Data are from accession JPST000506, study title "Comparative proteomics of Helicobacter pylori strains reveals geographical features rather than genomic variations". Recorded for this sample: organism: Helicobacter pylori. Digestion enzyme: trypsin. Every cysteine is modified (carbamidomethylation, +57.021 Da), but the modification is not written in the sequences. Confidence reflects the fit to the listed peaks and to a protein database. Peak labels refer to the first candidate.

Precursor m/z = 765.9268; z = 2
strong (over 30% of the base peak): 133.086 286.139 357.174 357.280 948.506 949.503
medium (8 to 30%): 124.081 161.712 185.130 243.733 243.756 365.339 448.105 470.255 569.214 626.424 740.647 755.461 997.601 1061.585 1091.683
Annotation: 948.506 [y8], 1061.585 [y9 +L], 286.139 [b3 +GDL], 357.174 [b4 +A], 470.255 [b5 +L], 626.424 [y6-CH4SO], 755.461 [y7-CH4SO], 949.503 [y8 iso1]
Hits:
  GDLALLEEIIM(ox)GLK 90%
Elemental formula: C68H119N15O22S
Mass error: +1.0 ppm
Matched intensity: 53%
Bond coverage: 4 of 13
Species: Helicobacter pylori
Stretches of unproven order: G1-L3, E7-K14